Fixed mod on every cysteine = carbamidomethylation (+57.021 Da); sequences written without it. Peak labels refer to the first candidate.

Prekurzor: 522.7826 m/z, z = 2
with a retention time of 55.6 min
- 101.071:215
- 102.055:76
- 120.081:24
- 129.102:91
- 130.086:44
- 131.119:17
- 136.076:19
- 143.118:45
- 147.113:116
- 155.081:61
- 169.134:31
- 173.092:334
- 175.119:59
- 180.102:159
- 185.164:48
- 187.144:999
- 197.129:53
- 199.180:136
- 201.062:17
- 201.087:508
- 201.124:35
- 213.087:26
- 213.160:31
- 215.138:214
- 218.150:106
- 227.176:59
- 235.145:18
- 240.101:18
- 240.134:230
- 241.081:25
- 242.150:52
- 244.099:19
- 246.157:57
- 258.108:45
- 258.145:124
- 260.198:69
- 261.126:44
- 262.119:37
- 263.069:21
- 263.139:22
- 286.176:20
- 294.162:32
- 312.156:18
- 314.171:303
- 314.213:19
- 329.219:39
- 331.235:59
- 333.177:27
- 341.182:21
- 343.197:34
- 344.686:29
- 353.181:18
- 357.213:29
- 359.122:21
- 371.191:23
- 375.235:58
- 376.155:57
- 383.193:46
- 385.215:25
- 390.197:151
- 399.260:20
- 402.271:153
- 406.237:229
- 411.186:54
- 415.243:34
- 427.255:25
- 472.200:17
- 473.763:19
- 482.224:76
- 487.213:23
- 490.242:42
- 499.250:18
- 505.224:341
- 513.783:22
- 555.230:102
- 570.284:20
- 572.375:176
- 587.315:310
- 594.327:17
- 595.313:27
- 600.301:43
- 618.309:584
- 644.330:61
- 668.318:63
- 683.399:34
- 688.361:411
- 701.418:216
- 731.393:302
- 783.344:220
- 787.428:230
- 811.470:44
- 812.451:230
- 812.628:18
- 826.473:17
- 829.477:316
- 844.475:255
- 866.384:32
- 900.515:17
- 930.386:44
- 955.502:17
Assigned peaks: 147.113 -> y1, 333.177 -> y3, 390.197 -> y4, 505.224 -> y5, 618.309 -> y6, 731.393 -> y7, 844.475 -> y8, 201.087 -> b2, 314.171 -> b3, 427.255 -> b4, 129.102 -> y1-H2O, 130.086 -> y1-NH3, 258.145 -> y2-H2O, 487.213 -> y5-H2O, 600.301 -> y6-H2O, 826.473 -> y8-H2O, 955.502 -> y9-H2O, 173.092 -> a2, 286.176 -> a3, 399.260 -> a4, 359.122 -> N[Deamidated]GGE internal, 102.055 -> immonium E
Proposed peptide: AELILN[Deamidated]GGEK
Posterior probability: 0.99
Lower-ranked matches: n/a
Theoretical neutral mass: 1043.5499 Da | Error: +0.7 ppm | Share of listed intensity explained: 34% | Backbone bonds with an ion: 7 of 9 | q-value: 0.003 | Observed mass: 1043.551 Da | Residues whose order the peaks leave open: A1-E2, G8-E9

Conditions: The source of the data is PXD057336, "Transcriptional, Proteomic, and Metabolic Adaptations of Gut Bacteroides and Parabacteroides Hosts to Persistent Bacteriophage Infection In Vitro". The peptides result from digestion with trypsin. The measurements used Orbitrap Exploris 480 as the mass spectrometer and HCD for fragmentation.